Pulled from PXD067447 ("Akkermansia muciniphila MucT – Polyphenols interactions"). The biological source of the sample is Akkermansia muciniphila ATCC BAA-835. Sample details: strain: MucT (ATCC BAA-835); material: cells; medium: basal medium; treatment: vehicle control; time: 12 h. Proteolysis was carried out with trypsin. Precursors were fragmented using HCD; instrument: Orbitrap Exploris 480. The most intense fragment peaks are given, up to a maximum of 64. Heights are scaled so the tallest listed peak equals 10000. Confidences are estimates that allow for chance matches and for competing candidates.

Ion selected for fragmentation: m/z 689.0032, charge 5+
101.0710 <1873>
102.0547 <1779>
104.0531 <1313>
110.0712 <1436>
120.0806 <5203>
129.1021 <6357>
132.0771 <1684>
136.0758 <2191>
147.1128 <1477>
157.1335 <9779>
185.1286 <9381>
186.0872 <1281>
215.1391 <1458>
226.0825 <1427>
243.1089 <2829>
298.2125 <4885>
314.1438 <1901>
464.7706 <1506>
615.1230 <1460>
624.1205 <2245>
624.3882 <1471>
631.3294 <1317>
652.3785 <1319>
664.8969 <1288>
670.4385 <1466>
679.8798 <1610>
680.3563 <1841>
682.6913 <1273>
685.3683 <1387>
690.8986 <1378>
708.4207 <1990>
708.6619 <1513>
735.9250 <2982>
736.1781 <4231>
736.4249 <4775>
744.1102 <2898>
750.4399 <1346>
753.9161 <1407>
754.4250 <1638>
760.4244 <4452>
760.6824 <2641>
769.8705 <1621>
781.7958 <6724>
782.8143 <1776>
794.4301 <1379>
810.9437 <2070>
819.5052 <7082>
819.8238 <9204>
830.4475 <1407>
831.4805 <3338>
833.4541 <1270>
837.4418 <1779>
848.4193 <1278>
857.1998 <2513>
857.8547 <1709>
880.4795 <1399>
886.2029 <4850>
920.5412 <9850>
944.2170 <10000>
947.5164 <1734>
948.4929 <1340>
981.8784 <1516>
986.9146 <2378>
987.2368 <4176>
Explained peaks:
| m/z | ion |
|---|---|
| 147.1128 | y1+ +K |
| 744.1102 | y20+++ |
| 781.7958 | y21+++ +L |
| 819.5052 | y22+++ +I |
| 857.1998 | y23+++ +L |
| 886.2029 | y24+++ +S |
| 920.5412 | y25+++ +C |
| 944.2170 | y26+++ +A |
| 986.9146 | y27+++ +Q |
| 185.1286 | b2+ +AL |
| 298.2125 | b3+ +L |
| 129.1021 | y1-H2O+ |
| 157.1335 | a2+ |
| 101.0710 | Q immonium |
| 102.0547 | E immonium |
| 136.0758 | Y immonium |
Candidate sequences:
  ALLANQACSLILNGRITTTLAKAKALRPYVEK (90%)
Elemental formula: C153H266N44O43S; Calculated monoisotopic mass: 3439.9701 Da; Error: +2.8 ppm; Protein's organism: Akkermansia muciniphila; Neutral mass: 3439.980 Da